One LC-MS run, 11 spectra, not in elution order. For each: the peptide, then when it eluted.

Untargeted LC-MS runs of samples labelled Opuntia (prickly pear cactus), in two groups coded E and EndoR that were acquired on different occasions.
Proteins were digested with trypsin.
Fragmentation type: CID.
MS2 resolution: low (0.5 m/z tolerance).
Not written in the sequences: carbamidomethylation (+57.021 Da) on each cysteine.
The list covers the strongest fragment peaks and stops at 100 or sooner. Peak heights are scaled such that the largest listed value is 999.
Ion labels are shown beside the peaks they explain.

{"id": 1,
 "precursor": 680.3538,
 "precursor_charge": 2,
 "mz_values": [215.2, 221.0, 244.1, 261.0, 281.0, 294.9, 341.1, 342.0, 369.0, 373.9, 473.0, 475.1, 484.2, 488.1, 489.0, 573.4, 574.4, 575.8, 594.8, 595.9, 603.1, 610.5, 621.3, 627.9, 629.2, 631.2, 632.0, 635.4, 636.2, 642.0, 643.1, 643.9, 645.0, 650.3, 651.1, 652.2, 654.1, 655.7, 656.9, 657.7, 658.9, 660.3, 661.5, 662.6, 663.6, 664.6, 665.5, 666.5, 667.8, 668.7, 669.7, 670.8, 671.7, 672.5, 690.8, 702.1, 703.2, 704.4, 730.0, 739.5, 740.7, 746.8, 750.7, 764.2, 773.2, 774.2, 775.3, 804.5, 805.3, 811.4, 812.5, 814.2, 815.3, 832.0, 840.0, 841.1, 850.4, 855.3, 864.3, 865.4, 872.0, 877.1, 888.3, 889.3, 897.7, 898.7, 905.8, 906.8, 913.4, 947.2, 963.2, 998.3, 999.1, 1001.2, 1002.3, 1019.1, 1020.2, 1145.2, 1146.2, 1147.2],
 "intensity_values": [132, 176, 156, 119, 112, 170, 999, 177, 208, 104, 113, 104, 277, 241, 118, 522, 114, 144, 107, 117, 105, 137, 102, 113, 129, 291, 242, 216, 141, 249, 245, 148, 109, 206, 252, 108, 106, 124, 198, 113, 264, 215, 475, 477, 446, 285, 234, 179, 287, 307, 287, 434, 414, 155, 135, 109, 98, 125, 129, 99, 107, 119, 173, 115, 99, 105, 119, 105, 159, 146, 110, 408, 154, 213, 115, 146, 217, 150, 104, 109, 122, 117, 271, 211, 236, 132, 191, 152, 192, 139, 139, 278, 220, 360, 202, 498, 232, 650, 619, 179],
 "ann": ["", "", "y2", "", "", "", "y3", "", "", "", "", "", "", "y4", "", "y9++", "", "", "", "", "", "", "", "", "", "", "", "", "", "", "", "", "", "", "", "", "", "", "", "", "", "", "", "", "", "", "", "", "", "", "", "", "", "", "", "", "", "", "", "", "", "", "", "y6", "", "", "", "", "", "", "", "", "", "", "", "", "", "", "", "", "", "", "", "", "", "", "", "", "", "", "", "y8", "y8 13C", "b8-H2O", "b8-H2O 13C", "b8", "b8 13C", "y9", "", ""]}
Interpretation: TLFSFEFFPPK, almost certain
Recorded at 80.6 min

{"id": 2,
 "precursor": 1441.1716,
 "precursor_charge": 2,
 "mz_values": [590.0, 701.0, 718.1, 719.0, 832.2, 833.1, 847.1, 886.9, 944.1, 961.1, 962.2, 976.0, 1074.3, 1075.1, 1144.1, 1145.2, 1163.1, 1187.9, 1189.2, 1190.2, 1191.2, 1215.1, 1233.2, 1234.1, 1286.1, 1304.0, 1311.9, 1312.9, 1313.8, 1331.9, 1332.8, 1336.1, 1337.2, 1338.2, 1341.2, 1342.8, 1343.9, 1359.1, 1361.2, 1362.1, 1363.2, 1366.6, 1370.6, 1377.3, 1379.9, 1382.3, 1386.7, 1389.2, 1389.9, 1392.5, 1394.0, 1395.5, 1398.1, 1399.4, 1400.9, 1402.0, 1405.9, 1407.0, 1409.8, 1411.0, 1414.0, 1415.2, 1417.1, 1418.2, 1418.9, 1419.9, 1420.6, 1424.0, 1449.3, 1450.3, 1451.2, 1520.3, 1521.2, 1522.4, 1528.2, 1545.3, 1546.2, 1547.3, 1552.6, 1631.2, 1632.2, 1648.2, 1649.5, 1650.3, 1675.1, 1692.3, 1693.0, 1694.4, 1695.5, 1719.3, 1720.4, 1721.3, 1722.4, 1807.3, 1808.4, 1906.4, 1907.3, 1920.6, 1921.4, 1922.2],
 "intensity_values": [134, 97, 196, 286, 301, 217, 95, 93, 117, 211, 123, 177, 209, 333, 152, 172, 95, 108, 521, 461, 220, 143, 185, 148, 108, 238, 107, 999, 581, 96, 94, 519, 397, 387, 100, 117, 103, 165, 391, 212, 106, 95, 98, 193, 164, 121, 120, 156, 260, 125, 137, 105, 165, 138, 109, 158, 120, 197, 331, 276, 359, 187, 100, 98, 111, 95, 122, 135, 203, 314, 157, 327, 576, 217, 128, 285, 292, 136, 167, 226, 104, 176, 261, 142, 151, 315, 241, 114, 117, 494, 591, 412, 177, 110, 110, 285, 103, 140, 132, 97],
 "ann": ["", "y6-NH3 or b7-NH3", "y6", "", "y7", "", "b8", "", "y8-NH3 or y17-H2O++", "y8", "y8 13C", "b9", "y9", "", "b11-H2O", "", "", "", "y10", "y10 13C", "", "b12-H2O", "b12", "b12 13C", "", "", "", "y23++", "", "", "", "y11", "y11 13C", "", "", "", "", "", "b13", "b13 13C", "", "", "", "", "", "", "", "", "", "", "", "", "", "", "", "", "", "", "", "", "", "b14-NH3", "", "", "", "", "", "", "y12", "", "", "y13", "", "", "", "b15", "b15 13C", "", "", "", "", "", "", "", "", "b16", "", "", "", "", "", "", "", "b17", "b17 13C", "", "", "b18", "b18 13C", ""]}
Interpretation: GAEPSEFEESVAQALFDLENTNNELK, almost certain
Recorded at 96.1 min

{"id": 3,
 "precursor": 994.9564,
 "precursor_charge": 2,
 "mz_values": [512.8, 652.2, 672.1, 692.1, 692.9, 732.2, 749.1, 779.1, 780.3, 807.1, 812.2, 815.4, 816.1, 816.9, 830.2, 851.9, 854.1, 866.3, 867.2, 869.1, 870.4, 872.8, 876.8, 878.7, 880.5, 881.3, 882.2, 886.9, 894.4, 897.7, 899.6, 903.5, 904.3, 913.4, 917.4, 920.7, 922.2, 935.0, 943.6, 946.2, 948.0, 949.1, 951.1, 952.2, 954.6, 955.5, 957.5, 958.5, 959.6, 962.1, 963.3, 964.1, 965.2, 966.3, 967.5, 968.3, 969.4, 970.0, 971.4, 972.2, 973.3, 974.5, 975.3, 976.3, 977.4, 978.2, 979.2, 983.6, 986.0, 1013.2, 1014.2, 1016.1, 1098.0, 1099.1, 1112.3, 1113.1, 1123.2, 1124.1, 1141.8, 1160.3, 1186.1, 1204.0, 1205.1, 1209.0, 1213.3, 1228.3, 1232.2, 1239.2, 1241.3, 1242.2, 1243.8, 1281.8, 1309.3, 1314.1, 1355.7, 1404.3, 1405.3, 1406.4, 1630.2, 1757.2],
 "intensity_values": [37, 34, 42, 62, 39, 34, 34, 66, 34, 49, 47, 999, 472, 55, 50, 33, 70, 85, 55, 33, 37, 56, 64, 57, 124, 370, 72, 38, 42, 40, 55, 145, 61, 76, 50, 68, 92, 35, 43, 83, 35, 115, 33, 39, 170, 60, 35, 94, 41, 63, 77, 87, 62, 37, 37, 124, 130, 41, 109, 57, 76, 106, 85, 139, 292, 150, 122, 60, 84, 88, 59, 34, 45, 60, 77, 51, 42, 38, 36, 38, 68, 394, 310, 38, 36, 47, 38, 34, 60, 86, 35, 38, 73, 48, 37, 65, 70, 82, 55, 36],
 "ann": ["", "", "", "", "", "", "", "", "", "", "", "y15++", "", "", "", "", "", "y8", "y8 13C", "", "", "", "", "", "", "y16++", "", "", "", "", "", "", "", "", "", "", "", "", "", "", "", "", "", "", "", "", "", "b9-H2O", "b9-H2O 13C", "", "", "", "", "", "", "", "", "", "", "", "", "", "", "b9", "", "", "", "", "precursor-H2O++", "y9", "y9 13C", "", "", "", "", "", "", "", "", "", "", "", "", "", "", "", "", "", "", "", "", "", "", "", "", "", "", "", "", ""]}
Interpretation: VEMPGAYEVFSSEMTVGR, almost certain
Recorded at 71.2 min

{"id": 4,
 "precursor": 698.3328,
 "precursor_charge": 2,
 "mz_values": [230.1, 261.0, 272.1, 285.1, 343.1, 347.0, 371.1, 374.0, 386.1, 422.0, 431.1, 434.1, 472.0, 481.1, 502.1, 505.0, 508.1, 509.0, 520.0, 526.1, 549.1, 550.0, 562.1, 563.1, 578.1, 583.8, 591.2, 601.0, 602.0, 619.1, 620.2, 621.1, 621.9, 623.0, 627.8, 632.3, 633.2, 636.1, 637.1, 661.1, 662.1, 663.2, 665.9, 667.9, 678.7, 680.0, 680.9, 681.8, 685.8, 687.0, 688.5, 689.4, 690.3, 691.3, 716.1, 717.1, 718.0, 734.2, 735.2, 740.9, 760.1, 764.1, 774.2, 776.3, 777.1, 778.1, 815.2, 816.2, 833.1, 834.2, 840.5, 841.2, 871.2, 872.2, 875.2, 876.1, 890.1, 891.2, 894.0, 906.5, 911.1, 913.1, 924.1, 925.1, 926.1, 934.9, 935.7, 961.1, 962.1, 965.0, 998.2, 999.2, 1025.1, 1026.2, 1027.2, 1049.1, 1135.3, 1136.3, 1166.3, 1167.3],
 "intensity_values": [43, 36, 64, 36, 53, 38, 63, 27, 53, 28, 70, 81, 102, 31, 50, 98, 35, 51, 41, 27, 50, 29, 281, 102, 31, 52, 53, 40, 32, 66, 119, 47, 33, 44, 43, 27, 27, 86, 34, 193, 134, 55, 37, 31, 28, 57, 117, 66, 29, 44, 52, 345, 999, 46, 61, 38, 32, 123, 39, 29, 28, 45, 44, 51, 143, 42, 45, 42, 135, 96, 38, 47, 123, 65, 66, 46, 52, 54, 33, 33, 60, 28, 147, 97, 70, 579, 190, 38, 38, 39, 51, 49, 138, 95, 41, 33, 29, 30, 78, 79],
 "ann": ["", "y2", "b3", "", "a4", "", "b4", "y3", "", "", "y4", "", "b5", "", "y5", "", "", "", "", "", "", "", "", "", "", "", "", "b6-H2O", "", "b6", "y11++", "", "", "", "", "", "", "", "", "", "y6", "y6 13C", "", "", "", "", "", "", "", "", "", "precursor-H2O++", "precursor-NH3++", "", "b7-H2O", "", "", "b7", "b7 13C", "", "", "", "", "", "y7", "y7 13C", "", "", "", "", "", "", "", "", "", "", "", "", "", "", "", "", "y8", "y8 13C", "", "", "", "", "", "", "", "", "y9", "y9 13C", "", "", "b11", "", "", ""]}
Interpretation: GVDVTFDCAGLNK, almost certain
Recorded at 47.6 min

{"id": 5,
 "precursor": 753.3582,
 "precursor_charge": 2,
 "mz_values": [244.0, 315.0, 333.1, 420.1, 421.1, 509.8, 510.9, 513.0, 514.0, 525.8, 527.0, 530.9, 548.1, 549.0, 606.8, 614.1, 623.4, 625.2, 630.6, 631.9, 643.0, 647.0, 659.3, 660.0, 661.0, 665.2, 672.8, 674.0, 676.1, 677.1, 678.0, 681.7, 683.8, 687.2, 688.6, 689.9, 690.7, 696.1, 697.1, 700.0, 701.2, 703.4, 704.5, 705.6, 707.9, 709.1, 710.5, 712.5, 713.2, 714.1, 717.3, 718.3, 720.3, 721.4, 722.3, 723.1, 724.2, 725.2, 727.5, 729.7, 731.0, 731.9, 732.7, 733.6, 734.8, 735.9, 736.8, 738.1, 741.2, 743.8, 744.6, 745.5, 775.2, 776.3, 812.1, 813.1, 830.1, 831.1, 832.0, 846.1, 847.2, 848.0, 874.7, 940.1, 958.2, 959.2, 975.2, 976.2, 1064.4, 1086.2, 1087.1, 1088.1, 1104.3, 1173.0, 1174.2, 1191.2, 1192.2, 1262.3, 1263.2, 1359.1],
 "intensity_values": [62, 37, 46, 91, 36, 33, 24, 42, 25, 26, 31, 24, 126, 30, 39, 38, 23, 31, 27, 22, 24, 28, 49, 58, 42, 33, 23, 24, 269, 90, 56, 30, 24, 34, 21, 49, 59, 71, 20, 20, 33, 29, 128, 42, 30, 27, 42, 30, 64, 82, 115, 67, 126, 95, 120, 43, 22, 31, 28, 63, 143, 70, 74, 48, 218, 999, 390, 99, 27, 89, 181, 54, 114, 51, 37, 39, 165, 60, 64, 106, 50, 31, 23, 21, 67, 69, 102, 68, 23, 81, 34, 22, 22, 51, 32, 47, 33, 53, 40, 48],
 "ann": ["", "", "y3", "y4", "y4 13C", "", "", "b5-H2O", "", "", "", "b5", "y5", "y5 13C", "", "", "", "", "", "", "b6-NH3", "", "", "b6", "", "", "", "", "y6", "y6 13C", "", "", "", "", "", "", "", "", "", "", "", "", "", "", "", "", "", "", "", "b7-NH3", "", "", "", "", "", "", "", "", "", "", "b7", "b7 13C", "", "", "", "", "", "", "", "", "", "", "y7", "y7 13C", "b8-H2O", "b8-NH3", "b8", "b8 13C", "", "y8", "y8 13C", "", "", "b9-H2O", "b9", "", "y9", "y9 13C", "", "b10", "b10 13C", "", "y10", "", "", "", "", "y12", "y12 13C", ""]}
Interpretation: DQASEEAVQQSSVK, almost certain
Recorded at 24.5 min

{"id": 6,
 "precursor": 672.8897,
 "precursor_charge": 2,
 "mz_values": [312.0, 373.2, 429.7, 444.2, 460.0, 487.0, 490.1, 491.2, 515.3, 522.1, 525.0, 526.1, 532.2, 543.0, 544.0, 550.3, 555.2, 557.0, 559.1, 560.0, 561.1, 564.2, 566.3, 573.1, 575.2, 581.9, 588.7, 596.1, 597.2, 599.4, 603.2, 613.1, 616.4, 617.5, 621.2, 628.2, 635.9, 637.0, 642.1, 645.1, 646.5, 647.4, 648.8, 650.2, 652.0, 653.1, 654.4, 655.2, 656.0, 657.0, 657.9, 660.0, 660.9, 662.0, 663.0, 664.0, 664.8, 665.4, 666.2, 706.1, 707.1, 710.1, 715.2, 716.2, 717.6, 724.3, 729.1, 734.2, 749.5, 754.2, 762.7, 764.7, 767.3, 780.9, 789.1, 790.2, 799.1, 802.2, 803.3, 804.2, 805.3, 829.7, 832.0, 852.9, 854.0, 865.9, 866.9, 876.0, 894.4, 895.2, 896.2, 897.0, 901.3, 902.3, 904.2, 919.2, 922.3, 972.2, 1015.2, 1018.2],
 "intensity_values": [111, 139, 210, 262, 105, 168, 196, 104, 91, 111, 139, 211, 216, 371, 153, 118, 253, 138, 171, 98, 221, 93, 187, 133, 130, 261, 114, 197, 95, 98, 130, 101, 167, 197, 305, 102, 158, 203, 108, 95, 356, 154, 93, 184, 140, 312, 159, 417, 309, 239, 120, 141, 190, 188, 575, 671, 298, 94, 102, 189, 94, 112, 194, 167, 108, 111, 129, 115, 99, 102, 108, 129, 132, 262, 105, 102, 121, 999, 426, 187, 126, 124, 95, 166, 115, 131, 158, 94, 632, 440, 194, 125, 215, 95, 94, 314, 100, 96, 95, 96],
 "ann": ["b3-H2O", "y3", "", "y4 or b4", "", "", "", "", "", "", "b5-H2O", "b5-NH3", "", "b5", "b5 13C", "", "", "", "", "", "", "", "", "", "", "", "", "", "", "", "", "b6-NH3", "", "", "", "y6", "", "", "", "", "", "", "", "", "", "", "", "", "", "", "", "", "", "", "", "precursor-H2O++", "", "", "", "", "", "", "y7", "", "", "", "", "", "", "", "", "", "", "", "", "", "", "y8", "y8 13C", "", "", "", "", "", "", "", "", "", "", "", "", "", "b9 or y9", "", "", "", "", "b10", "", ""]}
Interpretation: ISENVSSALALLK, almost certain
Recorded at 65.4 min

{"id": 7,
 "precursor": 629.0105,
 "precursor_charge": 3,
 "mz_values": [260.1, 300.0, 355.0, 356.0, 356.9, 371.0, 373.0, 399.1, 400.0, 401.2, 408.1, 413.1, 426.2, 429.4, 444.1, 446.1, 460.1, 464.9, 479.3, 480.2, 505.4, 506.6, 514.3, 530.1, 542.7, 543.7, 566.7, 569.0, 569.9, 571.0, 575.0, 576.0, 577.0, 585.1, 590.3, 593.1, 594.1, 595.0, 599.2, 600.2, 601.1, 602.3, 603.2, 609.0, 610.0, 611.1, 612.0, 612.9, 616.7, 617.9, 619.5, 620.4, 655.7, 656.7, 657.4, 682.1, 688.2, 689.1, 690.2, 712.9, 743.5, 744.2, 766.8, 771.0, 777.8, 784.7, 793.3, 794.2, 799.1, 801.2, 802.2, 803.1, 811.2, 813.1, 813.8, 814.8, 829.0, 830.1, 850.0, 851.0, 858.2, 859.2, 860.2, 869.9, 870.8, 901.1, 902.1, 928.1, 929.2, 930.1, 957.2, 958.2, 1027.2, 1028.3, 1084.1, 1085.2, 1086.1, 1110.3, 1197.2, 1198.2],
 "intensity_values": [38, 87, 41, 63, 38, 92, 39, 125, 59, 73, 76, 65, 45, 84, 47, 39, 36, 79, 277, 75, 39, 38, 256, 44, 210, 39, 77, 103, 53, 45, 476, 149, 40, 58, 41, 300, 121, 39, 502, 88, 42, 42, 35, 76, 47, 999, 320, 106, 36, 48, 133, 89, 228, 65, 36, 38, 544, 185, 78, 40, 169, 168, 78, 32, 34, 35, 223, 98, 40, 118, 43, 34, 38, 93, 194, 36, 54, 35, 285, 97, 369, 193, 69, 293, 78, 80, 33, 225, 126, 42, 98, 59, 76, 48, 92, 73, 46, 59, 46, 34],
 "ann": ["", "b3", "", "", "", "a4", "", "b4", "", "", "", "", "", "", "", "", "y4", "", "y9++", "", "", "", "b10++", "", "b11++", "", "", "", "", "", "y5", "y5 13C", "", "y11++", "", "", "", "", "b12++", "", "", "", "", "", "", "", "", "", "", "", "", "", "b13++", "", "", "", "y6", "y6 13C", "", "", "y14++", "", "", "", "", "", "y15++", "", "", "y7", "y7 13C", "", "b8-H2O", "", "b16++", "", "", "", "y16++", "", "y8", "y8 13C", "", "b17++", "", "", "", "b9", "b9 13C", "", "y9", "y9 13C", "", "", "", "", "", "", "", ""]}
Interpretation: GELVSDDLVVGIIDEALK, almost certain
Recorded at 96.0 min

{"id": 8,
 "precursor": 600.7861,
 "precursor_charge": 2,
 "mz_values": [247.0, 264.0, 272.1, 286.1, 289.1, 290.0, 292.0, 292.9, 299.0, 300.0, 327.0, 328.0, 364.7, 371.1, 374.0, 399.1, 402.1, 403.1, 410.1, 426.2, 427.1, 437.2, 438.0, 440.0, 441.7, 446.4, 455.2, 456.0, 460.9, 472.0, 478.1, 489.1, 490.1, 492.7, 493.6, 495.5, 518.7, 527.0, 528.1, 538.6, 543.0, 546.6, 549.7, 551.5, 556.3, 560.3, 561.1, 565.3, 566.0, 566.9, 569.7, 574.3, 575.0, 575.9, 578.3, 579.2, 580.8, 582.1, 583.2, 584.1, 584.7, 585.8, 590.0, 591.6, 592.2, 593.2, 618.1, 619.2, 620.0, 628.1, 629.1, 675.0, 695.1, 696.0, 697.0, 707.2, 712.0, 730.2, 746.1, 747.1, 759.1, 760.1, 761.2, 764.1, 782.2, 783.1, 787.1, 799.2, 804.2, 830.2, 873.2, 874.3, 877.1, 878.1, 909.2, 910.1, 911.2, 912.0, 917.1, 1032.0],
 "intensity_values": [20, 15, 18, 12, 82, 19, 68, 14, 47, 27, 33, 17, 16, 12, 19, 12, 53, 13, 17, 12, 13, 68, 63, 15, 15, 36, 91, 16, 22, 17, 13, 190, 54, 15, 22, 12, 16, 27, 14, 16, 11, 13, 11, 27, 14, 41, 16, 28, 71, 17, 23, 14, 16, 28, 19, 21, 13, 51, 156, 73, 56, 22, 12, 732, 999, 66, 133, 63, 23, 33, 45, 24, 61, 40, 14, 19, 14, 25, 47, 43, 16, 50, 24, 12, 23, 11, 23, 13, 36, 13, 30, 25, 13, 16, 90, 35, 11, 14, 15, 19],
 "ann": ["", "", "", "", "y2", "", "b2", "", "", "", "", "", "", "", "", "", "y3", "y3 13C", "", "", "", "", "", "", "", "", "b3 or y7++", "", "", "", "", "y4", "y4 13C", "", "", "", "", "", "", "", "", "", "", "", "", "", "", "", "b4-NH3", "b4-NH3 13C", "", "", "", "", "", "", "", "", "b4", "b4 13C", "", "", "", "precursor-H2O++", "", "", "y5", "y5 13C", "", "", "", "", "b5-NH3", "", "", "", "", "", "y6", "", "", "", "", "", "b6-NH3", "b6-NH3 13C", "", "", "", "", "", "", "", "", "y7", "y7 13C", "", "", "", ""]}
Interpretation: QYYQESLNR, almost certain
Recorded at 28.2 min

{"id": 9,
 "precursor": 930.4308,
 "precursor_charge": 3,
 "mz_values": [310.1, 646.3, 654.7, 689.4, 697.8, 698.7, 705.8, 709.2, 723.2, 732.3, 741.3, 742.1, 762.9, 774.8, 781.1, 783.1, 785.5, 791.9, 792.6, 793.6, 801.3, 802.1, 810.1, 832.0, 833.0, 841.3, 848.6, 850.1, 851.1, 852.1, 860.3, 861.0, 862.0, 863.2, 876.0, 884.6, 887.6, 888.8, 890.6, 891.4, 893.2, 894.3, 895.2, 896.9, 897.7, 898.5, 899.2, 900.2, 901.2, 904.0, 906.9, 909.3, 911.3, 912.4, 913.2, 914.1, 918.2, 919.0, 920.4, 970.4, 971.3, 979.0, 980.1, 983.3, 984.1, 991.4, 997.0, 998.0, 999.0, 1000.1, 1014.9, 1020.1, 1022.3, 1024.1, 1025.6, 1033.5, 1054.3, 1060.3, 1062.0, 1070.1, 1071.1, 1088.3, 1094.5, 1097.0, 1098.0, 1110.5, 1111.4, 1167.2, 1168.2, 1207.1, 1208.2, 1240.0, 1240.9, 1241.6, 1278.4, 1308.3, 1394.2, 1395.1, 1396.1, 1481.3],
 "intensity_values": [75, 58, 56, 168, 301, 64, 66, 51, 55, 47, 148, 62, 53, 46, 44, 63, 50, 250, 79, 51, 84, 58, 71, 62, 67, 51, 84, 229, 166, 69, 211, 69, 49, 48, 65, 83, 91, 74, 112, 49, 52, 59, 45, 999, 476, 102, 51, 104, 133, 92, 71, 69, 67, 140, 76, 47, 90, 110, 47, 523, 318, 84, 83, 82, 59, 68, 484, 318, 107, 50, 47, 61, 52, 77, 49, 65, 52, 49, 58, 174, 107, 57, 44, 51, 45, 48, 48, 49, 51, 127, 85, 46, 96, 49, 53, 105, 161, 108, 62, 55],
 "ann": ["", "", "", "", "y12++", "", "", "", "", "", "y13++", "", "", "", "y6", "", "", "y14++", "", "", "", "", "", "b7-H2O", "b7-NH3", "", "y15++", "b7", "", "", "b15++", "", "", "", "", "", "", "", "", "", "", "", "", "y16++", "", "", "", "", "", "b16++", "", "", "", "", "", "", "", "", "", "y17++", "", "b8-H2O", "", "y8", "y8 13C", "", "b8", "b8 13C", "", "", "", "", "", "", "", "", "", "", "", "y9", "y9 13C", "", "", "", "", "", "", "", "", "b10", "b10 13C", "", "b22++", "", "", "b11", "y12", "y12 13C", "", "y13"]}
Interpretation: FEGQCEVFPITSPNISSDWDGIYK, almost certain
Recorded at 78.6 min

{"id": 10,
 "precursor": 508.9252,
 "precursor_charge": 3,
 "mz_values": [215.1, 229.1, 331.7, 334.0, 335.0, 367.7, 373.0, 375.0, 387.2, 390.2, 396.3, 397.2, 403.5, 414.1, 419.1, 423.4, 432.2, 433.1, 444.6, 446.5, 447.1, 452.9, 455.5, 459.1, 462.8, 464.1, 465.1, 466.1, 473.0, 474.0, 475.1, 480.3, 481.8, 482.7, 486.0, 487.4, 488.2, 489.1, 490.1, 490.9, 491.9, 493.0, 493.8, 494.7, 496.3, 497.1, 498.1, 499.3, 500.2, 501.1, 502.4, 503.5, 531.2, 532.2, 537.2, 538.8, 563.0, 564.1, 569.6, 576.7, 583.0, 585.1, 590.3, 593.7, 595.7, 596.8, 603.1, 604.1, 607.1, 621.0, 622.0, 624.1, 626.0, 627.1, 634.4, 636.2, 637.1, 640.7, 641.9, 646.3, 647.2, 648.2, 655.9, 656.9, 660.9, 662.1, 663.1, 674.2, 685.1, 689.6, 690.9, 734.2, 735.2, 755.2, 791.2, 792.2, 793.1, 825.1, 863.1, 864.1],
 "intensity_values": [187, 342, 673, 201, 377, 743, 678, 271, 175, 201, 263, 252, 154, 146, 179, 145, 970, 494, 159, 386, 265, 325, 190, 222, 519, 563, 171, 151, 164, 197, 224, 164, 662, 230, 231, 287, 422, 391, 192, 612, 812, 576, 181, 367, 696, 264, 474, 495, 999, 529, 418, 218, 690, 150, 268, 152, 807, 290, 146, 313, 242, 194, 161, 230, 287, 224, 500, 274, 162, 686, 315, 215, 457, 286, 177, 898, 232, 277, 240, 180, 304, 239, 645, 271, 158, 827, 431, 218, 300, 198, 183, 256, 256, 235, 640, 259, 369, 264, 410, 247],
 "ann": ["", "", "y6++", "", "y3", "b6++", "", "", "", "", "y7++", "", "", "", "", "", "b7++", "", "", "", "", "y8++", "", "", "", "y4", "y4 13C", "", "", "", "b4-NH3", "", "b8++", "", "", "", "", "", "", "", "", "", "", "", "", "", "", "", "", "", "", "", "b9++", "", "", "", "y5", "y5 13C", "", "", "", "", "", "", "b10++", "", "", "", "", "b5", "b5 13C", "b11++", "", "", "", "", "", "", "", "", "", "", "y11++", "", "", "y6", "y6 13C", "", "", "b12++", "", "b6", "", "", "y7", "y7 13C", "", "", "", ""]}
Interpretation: TLYNELEVVEGMK, almost certain
Recorded at 66.7 min

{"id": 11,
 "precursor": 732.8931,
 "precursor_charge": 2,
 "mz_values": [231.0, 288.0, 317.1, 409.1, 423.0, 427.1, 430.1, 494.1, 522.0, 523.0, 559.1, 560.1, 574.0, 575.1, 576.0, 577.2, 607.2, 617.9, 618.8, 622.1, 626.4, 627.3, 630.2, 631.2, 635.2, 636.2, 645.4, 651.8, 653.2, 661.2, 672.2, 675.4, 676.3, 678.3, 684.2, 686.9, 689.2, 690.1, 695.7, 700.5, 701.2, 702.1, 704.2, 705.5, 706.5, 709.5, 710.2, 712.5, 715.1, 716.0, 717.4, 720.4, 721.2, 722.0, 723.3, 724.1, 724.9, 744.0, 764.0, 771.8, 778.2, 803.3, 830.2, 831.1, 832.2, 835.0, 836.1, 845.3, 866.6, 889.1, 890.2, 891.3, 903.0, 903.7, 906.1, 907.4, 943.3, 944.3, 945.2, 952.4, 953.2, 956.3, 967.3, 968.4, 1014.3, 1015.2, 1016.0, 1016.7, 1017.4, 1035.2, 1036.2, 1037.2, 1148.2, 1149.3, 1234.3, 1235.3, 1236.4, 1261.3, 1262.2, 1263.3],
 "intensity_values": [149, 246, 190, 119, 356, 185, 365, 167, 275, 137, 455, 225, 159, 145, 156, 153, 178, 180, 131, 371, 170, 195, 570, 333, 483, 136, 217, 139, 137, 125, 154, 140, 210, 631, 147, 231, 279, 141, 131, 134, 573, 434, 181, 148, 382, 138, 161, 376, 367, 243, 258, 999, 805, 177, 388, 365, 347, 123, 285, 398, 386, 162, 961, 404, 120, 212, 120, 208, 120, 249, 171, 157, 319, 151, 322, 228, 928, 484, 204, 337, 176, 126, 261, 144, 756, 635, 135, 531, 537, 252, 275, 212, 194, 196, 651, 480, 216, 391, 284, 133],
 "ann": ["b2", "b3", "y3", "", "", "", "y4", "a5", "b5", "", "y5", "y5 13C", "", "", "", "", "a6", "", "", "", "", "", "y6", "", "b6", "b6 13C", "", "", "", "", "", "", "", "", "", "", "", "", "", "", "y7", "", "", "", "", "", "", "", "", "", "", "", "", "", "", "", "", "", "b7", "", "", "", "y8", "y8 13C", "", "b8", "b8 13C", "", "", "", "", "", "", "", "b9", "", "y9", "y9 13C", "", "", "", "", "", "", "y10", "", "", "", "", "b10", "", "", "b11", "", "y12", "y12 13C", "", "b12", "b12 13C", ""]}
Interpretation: MVGYALEAAEILGK, almost certain
Recorded at 71.1 min